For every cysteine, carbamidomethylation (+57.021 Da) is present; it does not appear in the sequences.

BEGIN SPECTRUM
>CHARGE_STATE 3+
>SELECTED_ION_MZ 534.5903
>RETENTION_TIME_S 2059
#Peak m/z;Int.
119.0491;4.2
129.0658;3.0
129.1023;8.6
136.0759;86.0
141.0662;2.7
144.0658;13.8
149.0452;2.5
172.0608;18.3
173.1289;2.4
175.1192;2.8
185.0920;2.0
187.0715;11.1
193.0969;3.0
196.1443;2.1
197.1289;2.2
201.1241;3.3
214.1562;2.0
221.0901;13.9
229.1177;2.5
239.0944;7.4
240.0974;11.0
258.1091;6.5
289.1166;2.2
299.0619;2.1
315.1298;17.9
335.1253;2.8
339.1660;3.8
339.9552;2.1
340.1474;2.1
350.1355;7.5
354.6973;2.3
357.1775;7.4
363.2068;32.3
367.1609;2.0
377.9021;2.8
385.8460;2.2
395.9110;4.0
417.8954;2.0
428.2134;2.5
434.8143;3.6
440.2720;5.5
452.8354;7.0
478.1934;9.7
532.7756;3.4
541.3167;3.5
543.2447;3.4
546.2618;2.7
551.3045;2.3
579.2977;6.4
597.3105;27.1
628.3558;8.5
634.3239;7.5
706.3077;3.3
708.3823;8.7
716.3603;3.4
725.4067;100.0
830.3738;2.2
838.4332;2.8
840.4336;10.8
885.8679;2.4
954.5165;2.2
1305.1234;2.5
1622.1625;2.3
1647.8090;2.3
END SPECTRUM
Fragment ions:
  440.2720 y3 +HRK
  541.3167 y4 +T
  628.3558 y5 +S
  725.4067 y6 +P
  363.2068 y6++
  840.4336 y7 +D
  634.3239 y11++
  172.0608 b1 +[Acetyl]-E
  335.1253 b2 +Y
  129.1023 y1-H2O
  708.3823 y6-NH3
  354.6973 y6-NH3++
  532.7756 y9-NH3++
  144.0658 a1
  185.0920 PS internal
  187.0715 GE internal
  193.0969 YG-CO internal
  201.1241 ID-CO internal
  221.0901 YG internal
  229.1177 ID internal
  240.0974 EQ-H2O internal
  258.1091 EQ internal
  315.1298 GEQ internal
  350.1355 YGE internal
  357.1775 QID internal
  428.2134 GEQI internal
  478.1934 YGEQ internal
  579.2977 PSTHR internal
  136.0759 Y immonium
Proposed sequence: [Acetyl]-EYGEQIDPSTHRK
Match confidence: 99%
Other contenders: none found
Modified residues: acetylation on the N-terminus
Elemental formula: C68H104N20O25
Monoisotopic mass: 1600.7481 Da
Error: +0.6 ppm
Explained intensity: 77%
Protein match: Protein canopy homolog 2 (CNPY2, Q9Y2B0)
Protein positions: 91-103
Protein's organism: Homo sapiens
Observed mass: 1600.749 Da
Order taken from the database: G3-I6, H11-K13

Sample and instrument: The sample was prepared from Homo sapiens. Digested with trypsin. Dissociation method: HCD.